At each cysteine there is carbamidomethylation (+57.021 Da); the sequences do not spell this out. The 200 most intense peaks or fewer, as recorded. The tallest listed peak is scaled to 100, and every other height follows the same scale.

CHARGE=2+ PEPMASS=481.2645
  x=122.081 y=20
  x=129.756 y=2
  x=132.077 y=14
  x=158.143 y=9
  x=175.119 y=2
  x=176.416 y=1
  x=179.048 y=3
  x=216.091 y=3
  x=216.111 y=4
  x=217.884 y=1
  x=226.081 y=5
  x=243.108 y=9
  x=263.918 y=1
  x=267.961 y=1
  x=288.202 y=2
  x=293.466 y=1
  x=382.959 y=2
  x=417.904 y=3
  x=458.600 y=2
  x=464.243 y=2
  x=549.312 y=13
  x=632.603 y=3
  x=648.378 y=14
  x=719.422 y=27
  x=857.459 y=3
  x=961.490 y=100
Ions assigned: 175.119 y1, 226.081 b2-NH3, 243.108 b2, 288.202 y2, 549.312 y4, 648.378 y5, 719.422 y6
Call: NQAVNFLR
Reliability: 99%
Formula: C42H68N14O12; Theoretical neutral mass: 960.5141 Da; Intensity explained: 29%; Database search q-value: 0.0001; Neutral mass: 960.514 Da; Stretches of unproven order: N1-Q2, N5-F6

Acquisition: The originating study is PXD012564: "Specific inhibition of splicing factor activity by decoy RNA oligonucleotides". The sample originates from Homo sapiens. Sample conditions: strain: HEK293; material: nuclear extract; extract: biotinylated RNA oligonucleotide pull-down. The protease here was trypsin. Mass spectrometer: Q Exactive. Peaks come from MaxQuant's processed lists, in which most multiply charged fragments are given as 1+.